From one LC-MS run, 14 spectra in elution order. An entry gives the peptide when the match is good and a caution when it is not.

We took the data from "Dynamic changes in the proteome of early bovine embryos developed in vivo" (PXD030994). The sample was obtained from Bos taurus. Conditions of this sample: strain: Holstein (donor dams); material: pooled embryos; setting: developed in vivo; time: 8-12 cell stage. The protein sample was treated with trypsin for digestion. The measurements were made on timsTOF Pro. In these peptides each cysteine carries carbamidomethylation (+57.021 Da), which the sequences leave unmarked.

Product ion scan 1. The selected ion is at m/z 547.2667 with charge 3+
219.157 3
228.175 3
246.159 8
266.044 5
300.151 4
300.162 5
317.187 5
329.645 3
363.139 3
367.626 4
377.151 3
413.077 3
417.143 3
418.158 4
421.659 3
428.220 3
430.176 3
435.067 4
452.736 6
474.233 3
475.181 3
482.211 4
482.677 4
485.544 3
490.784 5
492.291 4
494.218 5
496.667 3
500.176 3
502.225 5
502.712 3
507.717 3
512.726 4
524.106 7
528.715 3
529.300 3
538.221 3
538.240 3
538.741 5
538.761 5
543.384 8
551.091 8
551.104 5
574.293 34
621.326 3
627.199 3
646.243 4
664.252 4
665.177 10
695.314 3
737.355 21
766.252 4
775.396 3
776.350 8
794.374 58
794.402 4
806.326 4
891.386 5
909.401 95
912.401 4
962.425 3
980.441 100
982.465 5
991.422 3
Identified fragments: nothing assigned
Best hit: no confident match
Observed mass: 1638.778 Da

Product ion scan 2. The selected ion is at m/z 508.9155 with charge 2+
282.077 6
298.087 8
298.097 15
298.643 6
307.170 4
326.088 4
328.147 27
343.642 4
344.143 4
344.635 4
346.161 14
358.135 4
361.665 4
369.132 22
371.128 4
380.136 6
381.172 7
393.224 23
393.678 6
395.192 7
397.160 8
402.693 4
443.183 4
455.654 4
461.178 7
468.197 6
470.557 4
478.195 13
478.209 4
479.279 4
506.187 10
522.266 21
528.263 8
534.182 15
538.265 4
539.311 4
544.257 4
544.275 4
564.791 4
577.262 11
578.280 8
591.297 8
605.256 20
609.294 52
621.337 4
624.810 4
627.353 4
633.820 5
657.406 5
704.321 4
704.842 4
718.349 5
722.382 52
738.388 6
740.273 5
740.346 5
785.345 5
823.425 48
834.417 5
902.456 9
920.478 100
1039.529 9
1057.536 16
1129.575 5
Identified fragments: nothing assigned
Best hit: unidentified
Observed mass: 1015.816 Da

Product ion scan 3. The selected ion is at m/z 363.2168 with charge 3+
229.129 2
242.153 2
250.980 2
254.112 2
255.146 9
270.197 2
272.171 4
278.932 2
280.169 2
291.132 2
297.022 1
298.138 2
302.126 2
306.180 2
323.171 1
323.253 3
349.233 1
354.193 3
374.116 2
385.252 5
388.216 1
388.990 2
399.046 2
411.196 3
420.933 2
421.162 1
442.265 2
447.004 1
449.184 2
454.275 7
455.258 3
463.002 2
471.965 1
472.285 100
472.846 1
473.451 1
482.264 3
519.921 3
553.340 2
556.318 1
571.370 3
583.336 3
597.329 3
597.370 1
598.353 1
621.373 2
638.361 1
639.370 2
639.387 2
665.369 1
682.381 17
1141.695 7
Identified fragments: nothing assigned
Best hit: no confident match
Observed mass: 1086.629 Da

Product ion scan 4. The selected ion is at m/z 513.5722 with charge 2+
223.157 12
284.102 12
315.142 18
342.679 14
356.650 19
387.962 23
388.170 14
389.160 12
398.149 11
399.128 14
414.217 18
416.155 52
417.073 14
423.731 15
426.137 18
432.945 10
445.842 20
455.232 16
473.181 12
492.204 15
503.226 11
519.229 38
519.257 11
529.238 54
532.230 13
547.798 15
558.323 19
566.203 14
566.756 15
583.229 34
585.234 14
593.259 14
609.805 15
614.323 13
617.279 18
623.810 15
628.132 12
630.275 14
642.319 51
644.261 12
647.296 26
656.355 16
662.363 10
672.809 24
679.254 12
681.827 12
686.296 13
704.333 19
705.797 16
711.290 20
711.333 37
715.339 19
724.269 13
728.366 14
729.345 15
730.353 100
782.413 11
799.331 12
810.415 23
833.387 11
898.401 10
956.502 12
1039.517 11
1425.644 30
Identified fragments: nothing assigned
Best hit: unknown
Observed mass: 1025.130 Da

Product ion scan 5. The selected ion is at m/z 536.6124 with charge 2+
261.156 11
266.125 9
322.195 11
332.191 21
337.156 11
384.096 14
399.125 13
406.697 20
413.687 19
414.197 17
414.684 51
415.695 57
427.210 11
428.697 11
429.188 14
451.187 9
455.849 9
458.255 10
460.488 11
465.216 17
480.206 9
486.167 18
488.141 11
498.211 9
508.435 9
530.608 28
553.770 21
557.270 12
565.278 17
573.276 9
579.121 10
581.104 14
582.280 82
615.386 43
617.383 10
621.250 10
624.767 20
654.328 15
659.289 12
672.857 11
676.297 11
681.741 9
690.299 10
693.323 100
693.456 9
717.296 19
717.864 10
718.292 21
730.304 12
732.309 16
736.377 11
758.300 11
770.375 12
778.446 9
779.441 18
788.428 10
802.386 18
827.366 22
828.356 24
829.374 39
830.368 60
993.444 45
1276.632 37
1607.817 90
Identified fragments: nothing assigned
Best hit: unidentified
Observed mass: 1071.210 Da

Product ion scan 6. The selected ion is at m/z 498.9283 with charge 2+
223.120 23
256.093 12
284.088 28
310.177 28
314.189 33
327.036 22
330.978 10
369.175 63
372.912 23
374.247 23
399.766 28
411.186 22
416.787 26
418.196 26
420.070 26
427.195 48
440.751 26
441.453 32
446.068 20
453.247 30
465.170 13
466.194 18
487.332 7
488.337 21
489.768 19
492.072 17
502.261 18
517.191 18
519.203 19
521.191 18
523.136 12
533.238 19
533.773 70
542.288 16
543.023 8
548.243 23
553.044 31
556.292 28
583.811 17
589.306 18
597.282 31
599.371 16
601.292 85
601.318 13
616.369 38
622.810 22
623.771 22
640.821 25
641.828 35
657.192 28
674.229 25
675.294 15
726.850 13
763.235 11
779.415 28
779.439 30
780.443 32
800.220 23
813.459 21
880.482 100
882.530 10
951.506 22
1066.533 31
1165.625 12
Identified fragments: nothing assigned
Best hit: not identified
Observed mass: 995.842 Da

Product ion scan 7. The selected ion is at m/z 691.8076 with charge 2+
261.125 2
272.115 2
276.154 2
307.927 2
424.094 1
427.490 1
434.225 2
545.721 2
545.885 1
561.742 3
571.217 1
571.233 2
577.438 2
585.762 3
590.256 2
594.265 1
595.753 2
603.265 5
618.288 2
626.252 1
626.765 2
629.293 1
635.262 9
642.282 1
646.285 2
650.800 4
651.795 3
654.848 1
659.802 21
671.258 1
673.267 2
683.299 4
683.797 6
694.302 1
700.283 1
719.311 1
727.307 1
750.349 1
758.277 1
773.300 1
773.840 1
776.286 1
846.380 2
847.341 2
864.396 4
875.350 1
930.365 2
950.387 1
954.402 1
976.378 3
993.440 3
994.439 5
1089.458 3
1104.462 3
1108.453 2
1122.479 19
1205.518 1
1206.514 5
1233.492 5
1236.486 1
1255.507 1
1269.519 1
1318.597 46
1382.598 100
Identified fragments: nothing assigned
Best hit: unidentified
Observed mass: 1381.601 Da

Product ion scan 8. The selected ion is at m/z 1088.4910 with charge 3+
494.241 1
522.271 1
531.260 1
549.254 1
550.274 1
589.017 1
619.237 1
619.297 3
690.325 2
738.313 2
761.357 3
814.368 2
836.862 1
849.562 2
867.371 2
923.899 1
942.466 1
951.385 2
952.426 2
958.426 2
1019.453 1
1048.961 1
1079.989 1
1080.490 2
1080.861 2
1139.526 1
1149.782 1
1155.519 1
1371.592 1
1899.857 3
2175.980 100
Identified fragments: nothing assigned
Best hit: not identified
Observed mass: 3262.451 Da

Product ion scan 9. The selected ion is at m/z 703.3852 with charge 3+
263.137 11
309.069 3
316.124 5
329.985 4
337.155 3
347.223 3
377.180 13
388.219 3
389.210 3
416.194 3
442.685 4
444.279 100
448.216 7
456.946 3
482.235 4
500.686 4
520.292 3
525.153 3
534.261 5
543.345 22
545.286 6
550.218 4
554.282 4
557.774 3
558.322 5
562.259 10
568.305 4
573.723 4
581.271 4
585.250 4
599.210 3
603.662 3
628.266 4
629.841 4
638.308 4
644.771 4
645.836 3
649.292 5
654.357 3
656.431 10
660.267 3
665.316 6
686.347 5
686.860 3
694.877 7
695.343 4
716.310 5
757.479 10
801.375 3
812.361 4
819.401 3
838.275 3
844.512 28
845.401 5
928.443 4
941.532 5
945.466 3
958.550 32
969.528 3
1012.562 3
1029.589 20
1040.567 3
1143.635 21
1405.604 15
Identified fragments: nothing assigned
Best hit: not identified
Observed mass: 2107.134 Da
Seems to contain ions of: VYNANSTIVPSLK [z=2] - b(2)+ 263.137, b(3)+ 377.180, y(4)+ 444.279, b(4)+ 448.216, b(5)+ 562.259, b(6)+ 649.292, y(6)+ 656.431, y(7)+ 757.479, y(8)+ 844.512, y(10)+ 1029.589, y(11)+ 1143.635

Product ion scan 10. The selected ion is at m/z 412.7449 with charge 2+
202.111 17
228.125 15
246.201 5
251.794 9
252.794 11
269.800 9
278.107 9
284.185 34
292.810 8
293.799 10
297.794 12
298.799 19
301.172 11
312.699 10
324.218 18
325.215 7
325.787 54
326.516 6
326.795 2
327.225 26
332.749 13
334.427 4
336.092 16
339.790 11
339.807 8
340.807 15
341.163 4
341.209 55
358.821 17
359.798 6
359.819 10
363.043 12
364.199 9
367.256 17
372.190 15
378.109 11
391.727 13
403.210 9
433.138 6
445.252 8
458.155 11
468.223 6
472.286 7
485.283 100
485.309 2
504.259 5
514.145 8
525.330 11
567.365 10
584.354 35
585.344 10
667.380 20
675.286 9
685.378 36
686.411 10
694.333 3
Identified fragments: nothing assigned
Best hit: none found
Observed mass: 823.475 Da

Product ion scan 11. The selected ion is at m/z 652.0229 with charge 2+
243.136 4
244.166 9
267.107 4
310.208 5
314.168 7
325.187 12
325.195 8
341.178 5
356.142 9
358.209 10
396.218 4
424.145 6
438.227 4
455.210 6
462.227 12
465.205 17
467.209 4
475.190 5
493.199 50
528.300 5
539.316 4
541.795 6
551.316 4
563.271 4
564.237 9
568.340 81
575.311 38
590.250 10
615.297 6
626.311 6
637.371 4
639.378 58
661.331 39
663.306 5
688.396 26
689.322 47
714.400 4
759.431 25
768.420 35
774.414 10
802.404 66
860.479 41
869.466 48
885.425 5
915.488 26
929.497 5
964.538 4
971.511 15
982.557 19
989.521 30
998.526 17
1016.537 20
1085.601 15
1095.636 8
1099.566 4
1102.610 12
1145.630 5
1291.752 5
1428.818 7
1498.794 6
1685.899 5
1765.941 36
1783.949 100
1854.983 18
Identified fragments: nothing assigned
Best hit: no reliable match
Observed mass: 1302.031 Da
Seems to contain ions of: VAPEEHPVLLTEAPLNPK [z=3] - y(2)+ 244.166, y(3)+ 358.209, y(6)+ 639.378, b(6)+ 663.306, y(7)+ 768.420, y(9)+ 982.557, b(10)+ 1085.601, y(10)+ 1095.636, y(13)+ 1428.818, y(16)+ 1783.949

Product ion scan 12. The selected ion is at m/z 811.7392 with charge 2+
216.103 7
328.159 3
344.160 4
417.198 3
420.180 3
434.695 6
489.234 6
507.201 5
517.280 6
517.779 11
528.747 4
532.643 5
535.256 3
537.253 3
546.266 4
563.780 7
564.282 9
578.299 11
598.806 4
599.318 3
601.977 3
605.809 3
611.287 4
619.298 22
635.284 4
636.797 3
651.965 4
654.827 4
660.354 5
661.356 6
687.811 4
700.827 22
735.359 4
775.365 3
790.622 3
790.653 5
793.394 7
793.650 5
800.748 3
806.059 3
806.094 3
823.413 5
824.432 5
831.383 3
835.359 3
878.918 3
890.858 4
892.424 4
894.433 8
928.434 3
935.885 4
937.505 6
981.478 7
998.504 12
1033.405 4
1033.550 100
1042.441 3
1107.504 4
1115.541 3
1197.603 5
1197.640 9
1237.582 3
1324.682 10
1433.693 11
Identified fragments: nothing assigned
Best hit: unassigned
Observed mass: 1621.464 Da

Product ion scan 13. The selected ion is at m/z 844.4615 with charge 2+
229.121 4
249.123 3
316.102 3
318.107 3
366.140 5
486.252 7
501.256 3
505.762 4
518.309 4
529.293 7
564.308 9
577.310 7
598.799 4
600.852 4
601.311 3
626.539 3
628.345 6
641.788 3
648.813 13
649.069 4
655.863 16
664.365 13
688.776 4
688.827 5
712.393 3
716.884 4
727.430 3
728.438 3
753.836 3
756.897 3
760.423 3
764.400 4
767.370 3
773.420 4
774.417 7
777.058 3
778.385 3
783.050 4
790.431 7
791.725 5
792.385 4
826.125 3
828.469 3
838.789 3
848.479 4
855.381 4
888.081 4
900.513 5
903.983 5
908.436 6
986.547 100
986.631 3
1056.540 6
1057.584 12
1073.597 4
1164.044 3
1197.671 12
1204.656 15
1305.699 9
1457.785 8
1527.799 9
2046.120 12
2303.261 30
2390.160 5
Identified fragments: nothing assigned
Best hit: unassigned
Observed mass: 1686.908 Da

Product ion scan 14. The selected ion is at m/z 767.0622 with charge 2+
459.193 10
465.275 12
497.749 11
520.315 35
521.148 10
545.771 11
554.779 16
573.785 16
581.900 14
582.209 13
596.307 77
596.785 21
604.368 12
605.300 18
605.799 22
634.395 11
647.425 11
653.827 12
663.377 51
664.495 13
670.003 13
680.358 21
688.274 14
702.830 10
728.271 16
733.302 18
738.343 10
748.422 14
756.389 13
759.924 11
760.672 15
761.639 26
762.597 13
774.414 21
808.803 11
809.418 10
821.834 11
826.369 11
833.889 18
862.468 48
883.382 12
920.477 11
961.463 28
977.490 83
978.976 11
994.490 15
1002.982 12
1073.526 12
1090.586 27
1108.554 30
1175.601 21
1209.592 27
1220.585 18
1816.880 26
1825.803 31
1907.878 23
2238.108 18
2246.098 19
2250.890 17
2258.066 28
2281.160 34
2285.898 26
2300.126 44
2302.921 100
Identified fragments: nothing assigned
Best hit: unknown
Observed mass: 1532.110 Da